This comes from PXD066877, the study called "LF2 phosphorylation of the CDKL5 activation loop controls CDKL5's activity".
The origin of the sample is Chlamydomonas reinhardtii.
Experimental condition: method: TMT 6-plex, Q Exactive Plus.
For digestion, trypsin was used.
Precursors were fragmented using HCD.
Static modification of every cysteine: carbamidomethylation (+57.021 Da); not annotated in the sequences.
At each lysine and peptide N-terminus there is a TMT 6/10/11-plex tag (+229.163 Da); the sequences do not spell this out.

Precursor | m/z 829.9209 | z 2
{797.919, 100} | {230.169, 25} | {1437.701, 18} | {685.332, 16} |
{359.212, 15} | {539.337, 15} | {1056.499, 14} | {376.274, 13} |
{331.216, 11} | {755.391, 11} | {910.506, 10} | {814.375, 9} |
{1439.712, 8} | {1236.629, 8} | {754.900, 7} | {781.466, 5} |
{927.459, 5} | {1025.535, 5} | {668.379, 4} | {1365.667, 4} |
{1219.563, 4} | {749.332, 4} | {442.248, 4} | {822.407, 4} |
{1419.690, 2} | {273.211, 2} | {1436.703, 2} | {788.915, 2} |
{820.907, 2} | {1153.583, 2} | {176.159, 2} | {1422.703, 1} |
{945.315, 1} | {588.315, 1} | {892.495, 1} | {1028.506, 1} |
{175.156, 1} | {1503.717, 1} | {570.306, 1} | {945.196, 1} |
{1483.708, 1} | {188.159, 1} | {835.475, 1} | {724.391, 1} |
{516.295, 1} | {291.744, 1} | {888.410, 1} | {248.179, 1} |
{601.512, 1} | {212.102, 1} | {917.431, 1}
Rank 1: EM[Oxidation]QDELEYK - firm
PTMs: oxidation on M2 | Molecular formula: C66[13C]8H117N13[15N]2O25S | Error: -0.1 ppm | Protein: Intraflagellar transport protein 74 (IFT74, Q6RCE1)
Fragment annotation: [(797.919, "prec-CH4SO²⁺"), (230.169, "cleaved tag"), (685.332, "b4-CH4SO"), (359.212, "b1"), (539.337, "y2"), (1056.499, "b7-CH4SO"), (376.274, "y1"), (331.216, "a1"), (910.506, "y5"), (814.375, "b5-CH4SO"), (1236.629, "y8-CH4SO"), (781.466, "y4"), (927.459, "b6-CH4SO"), (1025.535, "y6"), (668.379, "y3"), (1219.563, "b8-CH4SO"), (749.332, "b4"), (442.248, "b2-CH4SO"), (820.907, "prec-H2O²⁺"), (1153.583, "y7"), (892.495, "y5-H2O"), (570.306, "b3-CH4SO")]